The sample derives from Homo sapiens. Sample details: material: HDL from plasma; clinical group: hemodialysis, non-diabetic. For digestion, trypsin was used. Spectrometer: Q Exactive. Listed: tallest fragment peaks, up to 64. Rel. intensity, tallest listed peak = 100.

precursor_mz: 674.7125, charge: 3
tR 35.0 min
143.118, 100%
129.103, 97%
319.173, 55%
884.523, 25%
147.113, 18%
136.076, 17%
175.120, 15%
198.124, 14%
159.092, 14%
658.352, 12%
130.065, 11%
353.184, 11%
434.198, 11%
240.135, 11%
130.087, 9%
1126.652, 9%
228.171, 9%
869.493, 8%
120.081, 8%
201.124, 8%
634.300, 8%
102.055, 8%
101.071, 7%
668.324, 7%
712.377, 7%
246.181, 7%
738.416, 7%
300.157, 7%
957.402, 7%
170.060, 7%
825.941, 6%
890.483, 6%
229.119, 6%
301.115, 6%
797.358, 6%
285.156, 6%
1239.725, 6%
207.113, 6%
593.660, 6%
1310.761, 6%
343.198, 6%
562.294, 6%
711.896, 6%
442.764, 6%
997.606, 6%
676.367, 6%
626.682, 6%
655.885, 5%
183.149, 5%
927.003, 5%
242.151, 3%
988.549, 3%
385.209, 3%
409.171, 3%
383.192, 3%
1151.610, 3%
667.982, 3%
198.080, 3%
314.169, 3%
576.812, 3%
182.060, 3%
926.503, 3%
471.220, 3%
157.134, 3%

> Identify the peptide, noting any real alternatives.
[Carbamidomethyl]-LNGEIQALELPQKAEALK 85%; alternatively none of these 15%

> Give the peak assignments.
143.118 a1+; 129.103 y1-H2O+; 884.523 y8+; 147.113 y1+; 130.087 y1-NH3+; 1126.652 y10+; 869.493 y16++; 102.055 Imm-E; 101.071 Imm-Q; 300.157 int(GEI); 301.115 int(NGE); 285.156 b2+; 1239.725 y11+; 1310.761 y12+; 442.764 y8++; 997.606 y9+; 655.885 y12++; 927.003 y17++ isotope; 385.209 int(AEAL); 314.169 int(ALE); 926.503 y17++; 471.220 b4+